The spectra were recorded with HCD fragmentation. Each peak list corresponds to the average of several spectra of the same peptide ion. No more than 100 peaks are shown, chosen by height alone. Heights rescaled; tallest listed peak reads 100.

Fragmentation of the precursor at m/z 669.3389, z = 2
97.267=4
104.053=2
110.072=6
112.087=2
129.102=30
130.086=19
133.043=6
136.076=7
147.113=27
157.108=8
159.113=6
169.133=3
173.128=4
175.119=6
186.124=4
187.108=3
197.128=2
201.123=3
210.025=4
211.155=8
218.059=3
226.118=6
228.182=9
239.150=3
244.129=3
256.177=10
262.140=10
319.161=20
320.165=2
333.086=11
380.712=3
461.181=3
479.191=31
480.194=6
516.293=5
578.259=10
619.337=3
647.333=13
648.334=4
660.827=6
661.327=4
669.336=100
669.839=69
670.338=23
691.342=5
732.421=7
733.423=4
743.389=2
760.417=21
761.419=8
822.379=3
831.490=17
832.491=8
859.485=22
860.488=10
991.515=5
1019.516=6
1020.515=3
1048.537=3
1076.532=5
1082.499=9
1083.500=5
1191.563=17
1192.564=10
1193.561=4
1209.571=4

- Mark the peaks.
  immonium M: 104.053
immonium R-17: 112.087
y1-18: 129.102
y1-17: 130.086
immonium C(cam): 133.043
immonium Y: 136.076
y1: 147.113
VP-28 internal: 169.133
VP internal: 197.128
C(+57.02)G internal: 218.059
a2: 228.182
b2-17: 239.150
y2-18: 244.129
b2: 256.177
y2: 262.140
y3: 319.161
y3 isotope: 320.165
C(+57.02)GD internal: 333.086
b6^2: 380.712
y4-18: 461.181
y4: 479.191
y4 isotope: 480.194
b4: 516.293
y5: 578.259
a5: 619.337
b5: 647.333
b5 isotope: 648.334
parent-17^2: 660.827
parent-17^2 isotope: 661.327
parent^2: 669.336
parent^2 isotope: 669.839
parent^2 2nd isotope: 670.338
y6: 691.342
a6: 732.421
a6 isotope: 733.423
b6-17: 743.389
b6: 760.417
b6 isotope: 761.419
y7: 822.379
a7: 831.490
a7 isotope: 832.491
b7: 859.485
b7 isotope: 860.488
a8: 991.515
b8: 1019.516
b8 isotope: 1020.515
a9: 1048.537
b9: 1076.532
y9: 1082.499
y9 isotope: 1083.500
b10: 1191.563
b10 isotope: 1192.564
b10 2nd isotope: 1193.561

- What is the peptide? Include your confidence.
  {"RVPYMLVC(+57.02)GDK": "very high"}

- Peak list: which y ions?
  y1, y2, y3, y4, y5, y6, y7 and y9.

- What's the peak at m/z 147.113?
  m/z 147.113 is due to y1, that is, the last residue (K), charge 1+.